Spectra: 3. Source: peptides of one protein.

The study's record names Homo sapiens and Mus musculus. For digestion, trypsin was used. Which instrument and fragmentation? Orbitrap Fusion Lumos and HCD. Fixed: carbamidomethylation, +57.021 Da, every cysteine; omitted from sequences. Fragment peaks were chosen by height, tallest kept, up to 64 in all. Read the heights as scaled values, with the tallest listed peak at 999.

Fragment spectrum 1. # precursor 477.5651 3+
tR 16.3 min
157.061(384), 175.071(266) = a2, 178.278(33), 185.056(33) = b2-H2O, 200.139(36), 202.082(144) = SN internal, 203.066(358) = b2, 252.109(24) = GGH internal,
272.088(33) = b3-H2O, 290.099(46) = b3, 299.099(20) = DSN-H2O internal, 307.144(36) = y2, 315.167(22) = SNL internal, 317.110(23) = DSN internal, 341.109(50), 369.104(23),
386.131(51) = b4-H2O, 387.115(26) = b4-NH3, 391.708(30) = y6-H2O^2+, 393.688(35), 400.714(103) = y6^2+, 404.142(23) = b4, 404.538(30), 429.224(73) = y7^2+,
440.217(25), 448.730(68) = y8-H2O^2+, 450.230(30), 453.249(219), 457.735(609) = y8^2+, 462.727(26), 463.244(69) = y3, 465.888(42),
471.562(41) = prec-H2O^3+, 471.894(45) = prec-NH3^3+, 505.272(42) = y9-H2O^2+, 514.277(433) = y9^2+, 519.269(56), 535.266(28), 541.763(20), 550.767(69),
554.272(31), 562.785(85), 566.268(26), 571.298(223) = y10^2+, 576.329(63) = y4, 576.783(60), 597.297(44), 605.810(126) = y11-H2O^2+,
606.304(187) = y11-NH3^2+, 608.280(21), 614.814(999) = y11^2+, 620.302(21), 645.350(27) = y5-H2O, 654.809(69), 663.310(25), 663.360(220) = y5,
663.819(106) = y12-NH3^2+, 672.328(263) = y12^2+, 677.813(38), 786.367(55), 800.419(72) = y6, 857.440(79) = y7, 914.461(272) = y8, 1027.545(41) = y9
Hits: {"SDSNLGGHSIRCK": "almost certain, 99%"}

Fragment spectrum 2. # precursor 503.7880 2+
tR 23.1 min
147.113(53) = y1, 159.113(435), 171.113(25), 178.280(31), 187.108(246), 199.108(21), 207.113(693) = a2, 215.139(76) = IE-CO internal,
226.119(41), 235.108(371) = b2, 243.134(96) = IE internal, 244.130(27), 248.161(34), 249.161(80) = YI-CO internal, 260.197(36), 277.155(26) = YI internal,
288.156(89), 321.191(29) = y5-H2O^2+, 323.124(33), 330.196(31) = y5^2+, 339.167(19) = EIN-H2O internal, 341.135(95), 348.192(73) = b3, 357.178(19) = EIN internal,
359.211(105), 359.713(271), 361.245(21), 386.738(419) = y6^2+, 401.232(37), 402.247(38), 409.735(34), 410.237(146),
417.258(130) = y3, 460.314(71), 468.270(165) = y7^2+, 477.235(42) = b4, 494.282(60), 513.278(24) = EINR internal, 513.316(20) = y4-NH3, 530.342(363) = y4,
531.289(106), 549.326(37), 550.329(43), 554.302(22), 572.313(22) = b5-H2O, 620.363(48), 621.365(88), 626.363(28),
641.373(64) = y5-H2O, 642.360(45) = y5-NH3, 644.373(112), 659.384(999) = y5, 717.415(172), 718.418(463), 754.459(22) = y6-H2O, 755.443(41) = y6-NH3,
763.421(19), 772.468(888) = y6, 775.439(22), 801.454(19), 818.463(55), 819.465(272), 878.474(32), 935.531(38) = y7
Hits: {"AYIEINRK": "almost certain, 99%"}

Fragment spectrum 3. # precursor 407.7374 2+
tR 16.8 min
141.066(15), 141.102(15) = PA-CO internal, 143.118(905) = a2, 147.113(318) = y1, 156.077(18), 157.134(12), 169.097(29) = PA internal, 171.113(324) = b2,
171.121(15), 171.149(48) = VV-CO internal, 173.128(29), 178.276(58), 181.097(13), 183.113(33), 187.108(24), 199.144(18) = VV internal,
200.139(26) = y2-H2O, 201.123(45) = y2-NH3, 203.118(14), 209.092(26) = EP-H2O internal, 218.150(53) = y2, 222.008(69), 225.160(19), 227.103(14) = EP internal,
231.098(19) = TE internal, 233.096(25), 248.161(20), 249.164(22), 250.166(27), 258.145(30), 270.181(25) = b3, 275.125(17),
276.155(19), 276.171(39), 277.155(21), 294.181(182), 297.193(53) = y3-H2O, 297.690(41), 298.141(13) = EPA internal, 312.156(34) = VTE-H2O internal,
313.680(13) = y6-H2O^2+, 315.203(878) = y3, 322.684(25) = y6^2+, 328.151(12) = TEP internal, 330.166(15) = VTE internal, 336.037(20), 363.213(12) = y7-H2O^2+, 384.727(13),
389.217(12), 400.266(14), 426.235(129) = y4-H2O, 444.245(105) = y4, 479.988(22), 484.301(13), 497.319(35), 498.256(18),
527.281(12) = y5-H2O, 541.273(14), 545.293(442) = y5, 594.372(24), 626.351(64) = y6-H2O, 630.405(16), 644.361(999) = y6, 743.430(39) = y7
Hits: {"AVVTEPAK": "almost certain, 99%"}

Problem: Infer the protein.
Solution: Zinc finger protein 638 (ZNF638, Q14966, Homo sapiens).